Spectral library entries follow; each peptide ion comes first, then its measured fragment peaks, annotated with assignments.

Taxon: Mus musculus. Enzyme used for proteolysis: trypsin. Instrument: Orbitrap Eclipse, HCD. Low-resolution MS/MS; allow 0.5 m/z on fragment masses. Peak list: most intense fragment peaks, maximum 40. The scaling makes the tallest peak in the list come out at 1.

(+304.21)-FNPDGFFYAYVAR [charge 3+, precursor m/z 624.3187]
  (1094.7 | 0.102) <y9 13C>
  (1093.7 | 0.145) <y9>
  (983.6 | 0.126)
  (982.7 | 0.149) <b6>
  (954.7 | 0.099)
  (891.1 | 0.099)
  (889.8 | 0.533) <y7>
  (836.5 | 0.173) <b5 13C>
  (835.6 | 0.398) <b5>
  (778.5 | 0.147) <b4>
  (743.7 | 0.251) <y6 13C>
  (742.6 | 0.631) <y6>
  (680.2 | 0.084)
  (646.6 | 0.100)
  (606.4 | 0.098)
  (596.4 | 0.208)
  (580.6 | 0.328)
  (579.4 | 0.670) <y5>
  (566.6 | 1.000) <b2>
  (560.2 | 0.092)
  (538.4 | 0.160)
  (523.3 | 0.086)
  (508.3 | 0.324) <y4>
  (477.4 | 0.183)
  (475.2 | 0.097)
  (453.3 | 0.089) <b1 13C>
  (452.4 | 0.323) <b1>
  (451.4 | 0.300)
  (425.4 | 0.123)
  (418.3 | 0.155)
  (404.3 | 0.096)
  (382.1 | 0.082)
  (381.4 | 0.092)
  (371.2 | 0.253)
  (345.2 | 0.092) <y3>
  (305.1 | 0.102)
  (283.2 | 0.095)
  (270.2 | 0.119)
  (230.2 | 0.085)
  (213.0 | 0.113)
Assignment confidence: almost certain, 99%

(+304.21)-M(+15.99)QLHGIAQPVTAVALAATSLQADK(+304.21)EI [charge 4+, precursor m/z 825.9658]
  (1309.0 | 0.131) <y9>
  (1208.1 | 0.094) <y21 2+>
  (1201.0 | 0.109)
  (1199.9 | 0.106) <b8>
  (1120.9 | 0.156) <y7>
  (1008.6 | 0.102) <y6 13C>
  (1007.7 | 0.235) <y6>
  (991.0 | 0.165)
  (926.2 | 0.098) <b15 2+>
  (879.7 | 0.306) <y5>
  (870.8 | 0.153)
  (869.9 | 0.910) <b14 2+>
  (834.5 | 0.424)
  (808.5 | 0.127) <y4>
  (785.0 | 0.421)
  (784.5 | 0.517) <b12 2+>
  (775.8 | 0.375)
  (749.1 | 0.376) <b11 2+>
  (740.3 | 0.420)
  (698.8 | 0.501) <b10 2+>
  (693.7 | 0.327) <y3>
  (641.6 | 0.145)
  (619.4 | 0.099)
  (617.8 | 0.117)
  (600.7 | 0.935) <b8 2+>
  (580.2 | 0.654) <b2>
  (557.5 | 0.092)
  (556.6 | 0.549)
  (536.3 | 0.148) <b7 2+>
  (523.7 | 0.132)
  (523.2 | 0.107)
  (517.6 | 1.000)
  (500.3 | 0.147)
  (499.8 | 0.191)
  (493.7 | 0.601)
  (466.2 | 0.118)
  (456.8 | 0.117)
  (444.4 | 0.193) <b5 2+>
  (280.2 | 0.108)
  (230.3 | 0.099)
Assignment confidence: almost certain, 99%

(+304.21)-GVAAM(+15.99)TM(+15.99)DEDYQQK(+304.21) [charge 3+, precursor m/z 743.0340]
  (1357.9 | 0.118) <b10>
  (1293.9 | 0.118)
  (1229.9 | 0.143) <y7>
  (985.7 | 0.199) <y5>
  (870.7 | 0.223) <y4>
  (851.7 | 0.191) <b6>
  (833.8 | 0.112)
  (750.8 | 0.608) <b5>
  (707.7 | 0.410) <y3>
  (704.3 | 0.142)
  (690.6 | 0.301) <y3-NH3>
  (689.4 | 0.104)
  (686.5 | 0.174)
  (647.4 | 0.129)
  (638.5 | 0.113)
  (608.4 | 0.105)
  (603.5 | 1.000) <b4>
  (590.3 | 0.113)
  (580.7 | 0.119) <y2 13C>
  (579.5 | 0.786) <y2>
  (575.8 | 0.119)
  (562.5 | 0.346) <y2-NH3>
  (548.3 | 0.108) <b8-H2O 2+>
  (532.4 | 0.591) <b3>
  (507.3 | 0.124)
  (490.8 | 0.122) <b7-H2O 2+>
  (461.5 | 0.458) <b2>
  (451.5 | 0.910) <y1>
  (433.5 | 0.137) <a2 or y1-H2O>
  (426.3 | 0.158)
  (417.3 | 0.290)
  (388.4 | 0.111)
  (375.8 | 0.170) <b5 2+>
  (364.2 | 0.131)
  (362.3 | 0.131) <b1>
  (345.4 | 0.140)
  (302.1 | 0.148)
  (263.1 | 0.106)
  (249.1 | 0.108)
  (231.1 | 0.118)
Assignment confidence: almost certain, 99%

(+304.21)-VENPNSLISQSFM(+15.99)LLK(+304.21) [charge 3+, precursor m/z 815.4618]
  (1274.0 | 0.145) <y8>
  (1259.0 | 0.122) <b9>
  (1210.0 | 0.098)
  (1173.0 | 0.170) <b8 13C>
  (1171.9 | 0.373) <b8>
  (1059.9 | 0.272) <y6 13C>
  (1058.9 | 0.565) <y6>
  (1040.8 | 0.133) <y6-H2O or b7-H2O>
  (994.8 | 0.109)
  (971.9 | 0.115) <y5>
  (946.8 | 0.099) <b6 13C>
  (945.7 | 0.231) <b6>
  (927.7 | 0.269) <b6-H2O>
  (908.0 | 0.140)
  (858.6 | 0.134) <b5>
  (824.7 | 0.128) <y4>
  (760.6 | 0.159)
  (678.7 | 0.121) <y3 13C>
  (677.6 | 0.438) <y3>
  (648.6 | 0.127) <b3 13C>
  (647.5 | 0.785) <b3>
  (630.2 | 0.124) <b9 2+>
  (586.6 | 0.134) <b8 2+>
  (565.8 | 0.112) <y2 13C>
  (564.6 | 0.803) <y2>
  (533.5 | 0.222) <b2>
  (529.9 | 0.113) <y6 2+ or b7 2+>
  (521.1 | 0.382)
  (507.6 | 0.113)
  (473.5 | 0.583) <b6 2+>
  (464.5 | 0.879)
  (456.0 | 0.226)
  (452.5 | 0.168) <y1 13C>
  (451.4 | 1.000) <y1>
  (450.5 | 0.170)
  (429.7 | 0.132)
  (404.4 | 0.162) <b1>
  (281.3 | 0.165)
  (216.2 | 0.098)
  (212.2 | 0.100)
Assignment confidence: almost certain, 99%

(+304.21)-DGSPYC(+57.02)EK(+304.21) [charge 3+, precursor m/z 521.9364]
  (825.5 | 0.139)
  (824.6 | 0.186) <b5>
  (810.6 | 0.108)
  (796.5 | 0.106)
  (753.5 | 0.065)
  (741.5 | 0.138) <y3 13C>
  (740.5 | 0.366) <y3>
  (707.5 | 0.483)
  (619.6 | 0.070)
  (593.6 | 0.113)
  (581.7 | 0.141) <y2 13C>
  (580.6 | 0.378) <y2>
  (569.6 | 0.260)
  (565.6 | 0.206) <b3 13C>
  (564.4 | 1.000) <b3>
  (562.6 | 0.069) <y2-H2O>
  (548.7 | 0.066)
  (547.4 | 0.141) <b3-H2O 13C>
  (546.4 | 0.424) <b3-H2O>
  (536.4 | 0.297) <a3>
  (513.7 | 0.096)
  (501.2 | 0.066) <y5 2+>
  (494.4 | 0.079)
  (452.5 | 0.197)
  (451.4 | 0.573) <y1>
  (427.8 | 0.073)
  (421.1 | 0.079)
  (420.3 | 0.069) <b1>
  (418.6 | 0.102)
  (396.4 | 0.161)
  (388.4 | 0.113)
  (370.7 | 0.160)
  (361.8 | 0.067)
  (331.3 | 0.069) <b4 2+>
  (322.4 | 0.101) <b4-H2O 2+>
  (305.3 | 0.116)
  (274.0 | 0.133)
  (262.1 | 0.078)
  (233.2 | 0.174)
  (230.3 | 0.083)
Assignment confidence: almost certain, 99%